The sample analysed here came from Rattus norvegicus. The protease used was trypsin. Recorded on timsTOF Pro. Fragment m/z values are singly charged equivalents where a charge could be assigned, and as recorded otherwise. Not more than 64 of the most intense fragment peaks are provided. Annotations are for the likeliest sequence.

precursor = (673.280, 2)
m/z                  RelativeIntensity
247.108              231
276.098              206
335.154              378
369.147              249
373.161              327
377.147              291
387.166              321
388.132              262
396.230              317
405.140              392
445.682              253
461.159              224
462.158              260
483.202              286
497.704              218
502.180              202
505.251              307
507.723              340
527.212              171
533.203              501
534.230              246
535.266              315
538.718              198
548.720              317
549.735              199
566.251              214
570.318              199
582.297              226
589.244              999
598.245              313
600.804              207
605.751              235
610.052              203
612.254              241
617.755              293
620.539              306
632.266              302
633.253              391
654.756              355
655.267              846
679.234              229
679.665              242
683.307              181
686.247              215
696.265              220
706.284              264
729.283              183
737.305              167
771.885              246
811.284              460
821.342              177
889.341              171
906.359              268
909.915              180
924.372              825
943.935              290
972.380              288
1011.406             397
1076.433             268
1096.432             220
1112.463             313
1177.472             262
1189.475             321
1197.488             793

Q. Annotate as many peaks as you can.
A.
| m/z | ion |
|---|---|
| 335.154 | y4 |
| 535.266 | y6 +LS |
| 405.140 | b4 |
| 533.203 | b5 +Q |
| 696.265 | b6 +Y |
| 811.284 | b7 +D |
| 924.372 | b8 +L |
| 1011.406 | b9 +S |
| 1112.463 | b10 +T |
| 632.266 | b6-CH4SO |
| 679.234 | b6-NH3 |
| 906.359 | b8-H2O |
| 377.147 | a4 |

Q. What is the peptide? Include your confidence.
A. GEAM(+15.99)QYDLSTTGG
Probability correct: 99%
Other possibilities: none found